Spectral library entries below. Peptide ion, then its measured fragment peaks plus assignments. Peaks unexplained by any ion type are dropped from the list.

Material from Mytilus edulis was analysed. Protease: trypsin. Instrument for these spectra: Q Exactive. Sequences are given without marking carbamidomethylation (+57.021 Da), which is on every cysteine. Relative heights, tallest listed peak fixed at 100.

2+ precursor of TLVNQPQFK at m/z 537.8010
860.461	22 (y7)
761.392	16 (y6)
744.368	5 (y6-NH3)
630.327	9 (y5-NH3)
519.292	46 (y4)
373.186	9 (internal-PQF)
294.180	10 (y2)
243.108	5 (internal-NQ)
226.118	17 (internal-QP)
215.139	33 (b2)
214.118	3 (internal-VN)
187.144	100 (a2)
147.113	9 (y1)
130.086	6 (y1-NH3)
129.102	28 (y1-H2O)
120.080	9 (F immonium)
101.071	17 (Q immonium)
86.097	29 (L/I immonium)
84.081	43 (K-NH3 immonium)
84.045	8 (Q-NH3 immonium)
Confidence in the match: very high, 99%

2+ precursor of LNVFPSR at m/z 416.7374
719.381	9 (y6)
605.339	23 (y5)
506.271	23 (y4)
489.246	3 (y4-NH3)
359.203	32 (y3)
342.177	8 (y3-NH3)
341.192	3 (y3-H2O)
327.203	3 (b3)
245.124	3 (y2-NH3)
228.134	28 (b2)
211.107	8 (b2-NH3)
200.139	4 (a2)
175.118	17 (y1)
120.081	24 (F immonium)
86.097	100 (L/I immonium)
72.081	15 (V immonium)
70.065	15 (P immonium)
Confidence in the match: very high, 99%

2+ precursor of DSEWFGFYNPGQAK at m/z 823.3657
1128.545	33 (y10)
981.474	54 (y9)
924.451	10 (y8)
777.388	22 (y7)
614.324	25 (y6)
500.282	100 (y5)
354.175	13 (internal-PGQA)
332.107	18 (b3)
329.181	13 (y3-NH3)
314.096	29 (b3-H2O)
283.140	23 (internal-PGQ)
203.065	6 (b2)
185.055	13 (b2-H2O)
159.091	55 (W immonium)
155.081	5 (internal-PG)
147.112	10 (y1)
136.075	15 (Y immonium)
130.085	5 (y1-NH3)
129.102	30 (y1-H2O)
120.080	28 (F immonium)
Confidence in the match: very high, 99%

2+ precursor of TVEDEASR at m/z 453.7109
706.297	54 (y6)
688.289	7 (y6-H2O)
577.257	15 (y5)
462.229	15 (y4)
333.187	8 (y3)
245.124	4 (y2-NH3)
201.123	17 (b2)
175.118	10 (y1)
173.128	100 (a2)
158.092	9 (y1-NH3)
102.055	6 (E immonium)
88.039	6 (D immonium)
84.045	11 (E-H2O immonium)
74.060	10 (a1)
72.081	20 (V immonium)
Confidence in the match: very high, 99%

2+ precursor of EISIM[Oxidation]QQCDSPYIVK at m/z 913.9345
1384.609	78 (y11)
1320.622	32 (y11-CH4SO)
1237.601	78 (y10)
1220.569	32 (y10-NH3)
1109.534	32 (y9)
1092.511	26 (y9-NH3)
981.468	100 (y8)
706.405	85 (y6)
619.379	85 (y5)
359.264	32 (y3)
348.157	29 (internal-SIM[Oxidation])
330.164	26 (b3)
312.153	62 (b3-H2O)
246.179	31 (y2)
215.137	65 (a2)
147.112	47 (y1)
130.085	31 (y1-NH3)
129.101	33 (y1-H2O)
Confidence in the match: very high, 99%